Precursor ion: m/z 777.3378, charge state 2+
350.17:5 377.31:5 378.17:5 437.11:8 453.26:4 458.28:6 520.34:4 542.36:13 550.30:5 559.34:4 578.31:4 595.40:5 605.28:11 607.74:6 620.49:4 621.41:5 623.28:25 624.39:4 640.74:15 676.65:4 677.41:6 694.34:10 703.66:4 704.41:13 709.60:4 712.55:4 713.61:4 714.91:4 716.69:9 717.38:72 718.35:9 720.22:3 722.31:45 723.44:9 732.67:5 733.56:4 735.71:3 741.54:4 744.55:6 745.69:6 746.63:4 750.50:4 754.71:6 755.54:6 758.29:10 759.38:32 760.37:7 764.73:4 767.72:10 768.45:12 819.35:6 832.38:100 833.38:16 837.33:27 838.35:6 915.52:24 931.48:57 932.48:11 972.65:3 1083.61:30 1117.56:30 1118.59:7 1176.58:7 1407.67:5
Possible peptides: {"SGEYWVDPNQGC(+71.04)K": "moderate, 70%", "something unlisted": "very weak, 30%"}
Measured neutral mass: 1552.661 Da
Identified fragments:
378.17 → y3+
437.11 → b4+
559.34 → y9++
595.40 → a5+
605.28 → b5-H2O+
623.28 → b5+
624.39 → b5+ iso1
640.74 → y10++
694.34 → a6+
704.41 → b6-H2O+
717.38 → y6+
718.35 → y6+ iso1
722.31 → b6+
723.44 → b6+ iso1
768.45 → prec-H2O++
819.35 → b7-H2O+
832.38 → y7+
833.38 → y7+ iso1
837.33 → b7+
838.35 → b7+ iso1
931.48 → y8+
932.48 → y8+ iso1
1117.56 → y9+
1118.59 → y9+ iso1
1176.58 → b10+
1407.67 → b12+

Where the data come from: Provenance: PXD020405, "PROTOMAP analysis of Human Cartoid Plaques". This one is from Homo sapiens. Recorded for this sample: material: carotid atherosclerotic plaque tissue; clinical group: carotid atherosclerosis; method: SDS-PAGE in-gel tryptic digest, label-free LC-MS/MS; fraction: gel band 2. Proteins were digested with trypsin. Fragmentation = CID. Low-resolution MS/MS; allow 0.5 m/z on fragment masses.